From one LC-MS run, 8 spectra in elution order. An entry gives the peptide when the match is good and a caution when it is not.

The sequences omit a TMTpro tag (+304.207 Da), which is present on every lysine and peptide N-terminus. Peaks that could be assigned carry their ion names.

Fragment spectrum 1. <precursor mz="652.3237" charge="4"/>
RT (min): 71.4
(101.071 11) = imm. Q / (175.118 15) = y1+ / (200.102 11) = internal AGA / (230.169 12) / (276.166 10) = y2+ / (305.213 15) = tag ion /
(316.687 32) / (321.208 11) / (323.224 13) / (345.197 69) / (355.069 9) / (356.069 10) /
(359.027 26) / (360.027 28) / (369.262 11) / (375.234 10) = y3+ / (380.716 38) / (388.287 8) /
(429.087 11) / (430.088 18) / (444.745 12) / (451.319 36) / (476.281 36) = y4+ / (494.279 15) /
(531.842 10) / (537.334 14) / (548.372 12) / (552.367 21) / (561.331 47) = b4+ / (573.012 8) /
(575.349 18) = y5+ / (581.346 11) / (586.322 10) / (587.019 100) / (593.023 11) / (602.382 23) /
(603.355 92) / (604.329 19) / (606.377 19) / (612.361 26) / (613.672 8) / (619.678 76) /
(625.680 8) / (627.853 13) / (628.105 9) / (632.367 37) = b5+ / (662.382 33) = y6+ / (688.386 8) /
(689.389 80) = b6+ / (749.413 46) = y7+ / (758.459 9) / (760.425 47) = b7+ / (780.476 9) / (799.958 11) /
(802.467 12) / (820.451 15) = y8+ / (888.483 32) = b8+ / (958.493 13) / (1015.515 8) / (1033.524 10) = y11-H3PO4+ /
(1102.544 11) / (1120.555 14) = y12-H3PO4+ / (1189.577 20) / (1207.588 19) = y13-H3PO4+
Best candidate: AAGGAGAQVGGSISSGSS[+79.9663]ASSVTVTR
Match probability: 55%
Also possible: AAGGAGAQVGGSISSGS[+79.9663]SASSVTVTR 35%; AAGGAGAQVGGSISS[+79.9663]GSSASSVTVTR 5%
The site of the modification is ambiguous.
Observed mass: 2605.266 Da

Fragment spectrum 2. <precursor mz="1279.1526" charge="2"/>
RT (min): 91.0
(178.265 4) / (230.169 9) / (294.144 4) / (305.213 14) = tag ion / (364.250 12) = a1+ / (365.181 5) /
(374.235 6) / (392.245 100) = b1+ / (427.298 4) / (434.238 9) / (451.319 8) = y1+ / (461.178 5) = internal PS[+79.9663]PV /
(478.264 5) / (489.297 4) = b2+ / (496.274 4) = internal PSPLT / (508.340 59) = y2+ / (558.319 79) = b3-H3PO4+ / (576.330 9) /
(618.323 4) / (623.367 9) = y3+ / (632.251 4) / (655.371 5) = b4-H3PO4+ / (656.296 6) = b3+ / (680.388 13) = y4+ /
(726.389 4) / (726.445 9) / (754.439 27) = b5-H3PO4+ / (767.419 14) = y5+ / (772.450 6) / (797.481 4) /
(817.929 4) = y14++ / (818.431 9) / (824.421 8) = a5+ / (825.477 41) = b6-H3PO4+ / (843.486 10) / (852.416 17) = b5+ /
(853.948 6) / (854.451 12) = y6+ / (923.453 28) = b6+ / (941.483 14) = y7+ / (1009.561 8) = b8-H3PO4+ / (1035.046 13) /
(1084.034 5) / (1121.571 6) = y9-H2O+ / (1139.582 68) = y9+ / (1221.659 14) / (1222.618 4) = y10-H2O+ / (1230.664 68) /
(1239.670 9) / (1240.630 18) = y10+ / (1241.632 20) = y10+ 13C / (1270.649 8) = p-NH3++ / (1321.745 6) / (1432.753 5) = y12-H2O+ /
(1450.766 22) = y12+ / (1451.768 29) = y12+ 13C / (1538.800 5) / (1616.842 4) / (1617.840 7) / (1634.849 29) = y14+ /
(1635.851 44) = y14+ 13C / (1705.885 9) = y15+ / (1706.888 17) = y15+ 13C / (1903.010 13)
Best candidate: SPS[+79.9663]PVAPSPLTPTSSSGDGK
Match probability: 98%
Also possible: none in contention
Precursor error: -2.5 ppm
Observed mass: 2556.291 Da

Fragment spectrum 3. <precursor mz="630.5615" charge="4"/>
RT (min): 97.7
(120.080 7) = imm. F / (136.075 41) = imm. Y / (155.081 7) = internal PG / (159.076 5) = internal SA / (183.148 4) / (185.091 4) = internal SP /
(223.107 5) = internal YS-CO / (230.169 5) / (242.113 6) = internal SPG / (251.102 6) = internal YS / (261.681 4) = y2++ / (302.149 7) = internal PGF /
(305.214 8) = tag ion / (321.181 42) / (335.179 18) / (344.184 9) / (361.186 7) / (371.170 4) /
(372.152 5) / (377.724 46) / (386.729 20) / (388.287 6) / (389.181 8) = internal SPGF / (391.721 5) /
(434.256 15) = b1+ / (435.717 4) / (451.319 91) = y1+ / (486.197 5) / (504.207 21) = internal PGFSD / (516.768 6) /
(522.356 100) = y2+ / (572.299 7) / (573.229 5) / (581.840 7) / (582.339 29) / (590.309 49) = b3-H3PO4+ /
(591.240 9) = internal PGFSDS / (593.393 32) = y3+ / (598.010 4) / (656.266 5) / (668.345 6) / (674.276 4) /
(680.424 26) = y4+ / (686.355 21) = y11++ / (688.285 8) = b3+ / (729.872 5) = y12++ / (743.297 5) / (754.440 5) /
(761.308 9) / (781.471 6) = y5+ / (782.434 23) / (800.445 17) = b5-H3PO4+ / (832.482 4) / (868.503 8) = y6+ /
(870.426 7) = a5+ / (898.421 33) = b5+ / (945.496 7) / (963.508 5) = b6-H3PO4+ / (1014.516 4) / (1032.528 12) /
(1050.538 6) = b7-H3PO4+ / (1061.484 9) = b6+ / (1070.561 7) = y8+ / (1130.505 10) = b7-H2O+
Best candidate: ESS[+79.9663]PLYSPGFSDSTSAAK
Match probability: 60%
Also possible: ES[+79.9663]SPLYSPGFSDSTSAAK 40%
The site of the modification is ambiguous.
Observed mass: 2518.217 Da

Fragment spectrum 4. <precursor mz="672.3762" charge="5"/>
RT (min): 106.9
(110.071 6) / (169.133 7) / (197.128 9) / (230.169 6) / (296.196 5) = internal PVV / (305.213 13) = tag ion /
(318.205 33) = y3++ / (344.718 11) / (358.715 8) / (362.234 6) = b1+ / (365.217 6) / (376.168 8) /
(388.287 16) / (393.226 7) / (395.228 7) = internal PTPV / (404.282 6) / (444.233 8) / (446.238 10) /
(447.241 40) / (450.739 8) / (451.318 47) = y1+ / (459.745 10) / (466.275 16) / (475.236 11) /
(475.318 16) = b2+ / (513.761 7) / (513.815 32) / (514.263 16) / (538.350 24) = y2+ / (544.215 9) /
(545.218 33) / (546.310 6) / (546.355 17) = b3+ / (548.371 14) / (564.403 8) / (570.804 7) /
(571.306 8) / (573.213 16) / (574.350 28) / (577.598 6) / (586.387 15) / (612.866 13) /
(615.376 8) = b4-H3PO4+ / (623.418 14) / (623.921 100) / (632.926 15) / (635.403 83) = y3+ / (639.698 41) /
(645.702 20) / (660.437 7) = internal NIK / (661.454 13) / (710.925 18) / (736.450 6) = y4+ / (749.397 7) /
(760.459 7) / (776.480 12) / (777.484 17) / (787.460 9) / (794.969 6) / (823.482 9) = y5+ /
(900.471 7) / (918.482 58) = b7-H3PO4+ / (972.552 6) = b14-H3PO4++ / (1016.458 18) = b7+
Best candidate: GIAS[+79.9663]TSDPPTANIKPTPVVSTPSK
Match probability: 75%
Also possible: GIAST[+79.9663]SDPPTANIKPTPVVSTPSK 10%
The site of the modification is ambiguous.
Observed mass: 3356.845 Da

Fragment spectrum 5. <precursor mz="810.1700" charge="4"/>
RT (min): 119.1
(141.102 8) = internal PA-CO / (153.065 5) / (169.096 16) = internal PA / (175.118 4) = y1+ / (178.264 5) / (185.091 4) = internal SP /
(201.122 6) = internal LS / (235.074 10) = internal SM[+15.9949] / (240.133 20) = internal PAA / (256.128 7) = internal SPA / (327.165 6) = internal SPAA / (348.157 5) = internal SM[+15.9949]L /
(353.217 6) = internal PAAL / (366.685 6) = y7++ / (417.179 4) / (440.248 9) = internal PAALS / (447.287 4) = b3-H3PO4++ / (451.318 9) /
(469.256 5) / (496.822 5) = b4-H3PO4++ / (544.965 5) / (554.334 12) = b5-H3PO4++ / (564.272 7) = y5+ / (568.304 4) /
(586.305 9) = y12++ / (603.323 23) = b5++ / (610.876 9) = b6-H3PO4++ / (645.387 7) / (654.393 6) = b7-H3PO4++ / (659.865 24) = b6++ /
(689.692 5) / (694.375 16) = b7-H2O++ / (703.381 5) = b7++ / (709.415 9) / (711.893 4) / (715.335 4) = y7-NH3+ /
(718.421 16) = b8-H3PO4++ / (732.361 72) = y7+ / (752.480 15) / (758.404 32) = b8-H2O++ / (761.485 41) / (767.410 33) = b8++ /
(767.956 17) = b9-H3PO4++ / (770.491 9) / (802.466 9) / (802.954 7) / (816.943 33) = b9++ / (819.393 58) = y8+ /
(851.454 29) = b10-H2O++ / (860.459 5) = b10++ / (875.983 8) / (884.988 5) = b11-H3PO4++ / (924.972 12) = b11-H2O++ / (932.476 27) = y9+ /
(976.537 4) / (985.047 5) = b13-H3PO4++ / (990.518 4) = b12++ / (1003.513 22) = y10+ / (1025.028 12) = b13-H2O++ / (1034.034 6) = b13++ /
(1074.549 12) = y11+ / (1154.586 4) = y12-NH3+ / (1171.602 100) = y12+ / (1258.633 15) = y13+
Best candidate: KS[+79.9663]SVDLSQVSM[+15.9949]LSPAALSPASSSQR
Match probability: 50%
Also possible: KSS[+79.9663]VDLSQVSM[+15.9949]LSPAALSPASSSQR 50%
The site of the modification is ambiguous.
Observed mass: 3236.651 Da

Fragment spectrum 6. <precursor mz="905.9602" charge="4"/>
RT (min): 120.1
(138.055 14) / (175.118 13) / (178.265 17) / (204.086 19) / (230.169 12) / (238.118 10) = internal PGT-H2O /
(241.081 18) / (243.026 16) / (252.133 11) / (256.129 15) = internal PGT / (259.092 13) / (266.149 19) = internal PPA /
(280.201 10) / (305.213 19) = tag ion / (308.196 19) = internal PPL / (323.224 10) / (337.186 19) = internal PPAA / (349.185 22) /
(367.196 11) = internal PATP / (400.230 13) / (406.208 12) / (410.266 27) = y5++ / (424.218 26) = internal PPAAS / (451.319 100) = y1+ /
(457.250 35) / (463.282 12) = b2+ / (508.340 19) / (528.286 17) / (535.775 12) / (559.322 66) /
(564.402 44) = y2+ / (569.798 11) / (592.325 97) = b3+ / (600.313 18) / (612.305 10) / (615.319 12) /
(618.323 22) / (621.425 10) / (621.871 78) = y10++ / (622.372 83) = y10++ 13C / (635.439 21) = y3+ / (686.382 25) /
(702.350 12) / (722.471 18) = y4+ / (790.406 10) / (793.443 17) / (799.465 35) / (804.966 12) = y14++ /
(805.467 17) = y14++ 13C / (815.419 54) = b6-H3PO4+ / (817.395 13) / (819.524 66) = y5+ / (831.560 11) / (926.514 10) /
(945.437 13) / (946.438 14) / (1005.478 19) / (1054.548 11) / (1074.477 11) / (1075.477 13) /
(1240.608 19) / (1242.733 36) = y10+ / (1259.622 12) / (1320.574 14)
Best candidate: SAEPGS[+79.9663]PGTST[+79.9663]PPLPATPPATPPAASPSALK
Match probability: 40%
Also possible: SAEPGS[+79.9663]PGTSTPPLPAT[+79.9663]PPATPPAASPSALK 25%; SAEPGS[+79.9663]PGTS[+79.9663]TPPLPATPPATPPAASPSALK 15%
The site of the modification is ambiguous.
Observed mass: 3619.812 Da

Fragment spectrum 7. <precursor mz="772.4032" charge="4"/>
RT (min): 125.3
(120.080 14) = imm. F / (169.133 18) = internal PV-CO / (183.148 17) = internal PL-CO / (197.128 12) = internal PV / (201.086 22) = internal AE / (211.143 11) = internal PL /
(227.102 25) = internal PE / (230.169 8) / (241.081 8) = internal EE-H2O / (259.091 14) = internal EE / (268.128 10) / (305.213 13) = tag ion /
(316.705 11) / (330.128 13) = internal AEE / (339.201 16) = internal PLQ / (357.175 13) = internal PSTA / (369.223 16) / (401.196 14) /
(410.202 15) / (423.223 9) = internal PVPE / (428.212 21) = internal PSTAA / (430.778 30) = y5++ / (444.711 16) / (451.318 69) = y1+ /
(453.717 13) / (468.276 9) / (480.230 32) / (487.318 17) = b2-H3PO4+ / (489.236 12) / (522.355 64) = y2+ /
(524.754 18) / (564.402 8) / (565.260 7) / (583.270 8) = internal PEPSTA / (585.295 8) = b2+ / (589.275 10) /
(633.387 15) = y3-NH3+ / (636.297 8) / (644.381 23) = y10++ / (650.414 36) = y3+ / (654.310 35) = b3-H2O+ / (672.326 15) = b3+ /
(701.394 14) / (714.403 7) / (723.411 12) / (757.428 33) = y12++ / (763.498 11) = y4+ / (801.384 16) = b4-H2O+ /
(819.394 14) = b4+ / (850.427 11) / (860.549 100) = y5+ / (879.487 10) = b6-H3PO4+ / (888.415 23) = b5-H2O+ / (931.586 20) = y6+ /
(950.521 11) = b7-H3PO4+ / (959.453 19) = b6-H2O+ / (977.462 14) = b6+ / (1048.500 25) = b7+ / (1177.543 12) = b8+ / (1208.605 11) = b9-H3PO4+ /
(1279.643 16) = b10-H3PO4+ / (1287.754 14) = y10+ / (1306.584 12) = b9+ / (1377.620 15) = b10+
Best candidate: T[+79.9663]VSFSAAEEAPVPEPSTAAPLQAK
Match probability: 95%
Also possible: none in contention
Precursor error: -1.1 ppm
Observed mass: 3085.584 Da

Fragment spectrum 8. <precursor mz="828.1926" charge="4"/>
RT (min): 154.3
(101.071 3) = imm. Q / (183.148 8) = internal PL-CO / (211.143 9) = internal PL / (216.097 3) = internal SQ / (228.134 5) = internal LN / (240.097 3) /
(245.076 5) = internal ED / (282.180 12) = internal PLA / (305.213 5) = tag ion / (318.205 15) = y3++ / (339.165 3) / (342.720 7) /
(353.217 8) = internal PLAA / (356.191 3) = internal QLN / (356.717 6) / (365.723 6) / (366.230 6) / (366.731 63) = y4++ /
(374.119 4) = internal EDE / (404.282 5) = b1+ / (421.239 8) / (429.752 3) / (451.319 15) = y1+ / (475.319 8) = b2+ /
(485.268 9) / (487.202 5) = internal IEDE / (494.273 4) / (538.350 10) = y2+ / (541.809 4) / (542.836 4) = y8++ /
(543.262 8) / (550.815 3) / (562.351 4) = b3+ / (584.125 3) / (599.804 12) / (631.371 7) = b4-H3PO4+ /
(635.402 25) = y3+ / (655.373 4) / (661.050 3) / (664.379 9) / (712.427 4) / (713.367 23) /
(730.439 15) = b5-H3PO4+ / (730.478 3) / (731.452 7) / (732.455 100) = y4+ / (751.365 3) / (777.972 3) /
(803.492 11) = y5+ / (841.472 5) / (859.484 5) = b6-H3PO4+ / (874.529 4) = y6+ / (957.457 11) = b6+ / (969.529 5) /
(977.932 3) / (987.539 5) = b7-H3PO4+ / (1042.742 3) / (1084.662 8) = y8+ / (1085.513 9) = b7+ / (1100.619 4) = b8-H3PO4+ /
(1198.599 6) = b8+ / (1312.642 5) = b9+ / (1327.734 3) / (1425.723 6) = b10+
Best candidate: VASS[+79.9663]VEQLNIIEDEVSQPLAAPPSK
Match probability: 95%
Also possible: none in contention
Precursor error: +0.3 ppm
Observed mass: 3308.741 Da

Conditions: Sample conditions: fraction: 1. The peptides come from proteins digested with trypsin. The experiment used HCD for fragmentation.